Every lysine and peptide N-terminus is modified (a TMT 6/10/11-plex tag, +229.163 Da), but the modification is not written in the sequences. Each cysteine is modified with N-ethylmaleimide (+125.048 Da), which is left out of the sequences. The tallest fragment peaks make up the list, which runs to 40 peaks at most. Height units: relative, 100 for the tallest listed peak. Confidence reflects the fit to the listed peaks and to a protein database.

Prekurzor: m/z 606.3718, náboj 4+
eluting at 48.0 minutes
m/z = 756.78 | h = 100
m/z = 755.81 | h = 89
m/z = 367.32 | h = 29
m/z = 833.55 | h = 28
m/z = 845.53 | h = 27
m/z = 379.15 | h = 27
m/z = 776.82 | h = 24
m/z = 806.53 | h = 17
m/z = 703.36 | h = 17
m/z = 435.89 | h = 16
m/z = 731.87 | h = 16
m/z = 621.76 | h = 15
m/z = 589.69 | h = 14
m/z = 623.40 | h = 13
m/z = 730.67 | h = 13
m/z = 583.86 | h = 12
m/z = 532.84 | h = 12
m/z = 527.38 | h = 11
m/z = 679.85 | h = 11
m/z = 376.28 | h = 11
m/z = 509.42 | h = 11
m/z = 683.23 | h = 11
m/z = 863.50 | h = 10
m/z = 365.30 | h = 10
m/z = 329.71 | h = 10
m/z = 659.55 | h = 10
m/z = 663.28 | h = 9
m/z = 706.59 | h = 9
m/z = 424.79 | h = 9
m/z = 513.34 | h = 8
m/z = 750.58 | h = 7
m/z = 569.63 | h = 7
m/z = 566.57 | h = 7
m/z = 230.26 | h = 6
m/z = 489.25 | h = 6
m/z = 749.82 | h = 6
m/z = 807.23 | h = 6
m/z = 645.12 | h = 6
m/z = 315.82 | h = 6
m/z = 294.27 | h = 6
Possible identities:
1) KAVLFCLSEDKK (confidence 99%)
Mods: only the fixed ones
Molecular formula: C100[13C]16H192N20[15N]4O28S
Calculated mass: 2421.4477 Da
Backbone bonds with an ion: 11 of 11
Protein match: Cofilin-1 (Cfl1, P18760)
Residues: 34-45
Order not shown by the fragments: none
Annotation:
ion	m/z
b1++	294.27
b2++	329.71
y2++	367.32
y1	376.28
y3++	424.79
b4++	435.89
y4++	489.25
b5++	509.42
y5++	532.84
y6++	589.69
b6++	623.40
b7++	679.85
b11+++	683.23
y7++	703.36
y8++	776.82
y9++	833.55
b10++	845.53

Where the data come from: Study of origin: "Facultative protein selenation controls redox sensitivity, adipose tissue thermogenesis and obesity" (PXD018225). Taxonomy: Mus musculus. The proteins had been digested by trypsin. Acquired on LTQ Orbitrap Velos with CID. The fragment scans are low resolution (about ±0.5 m/z).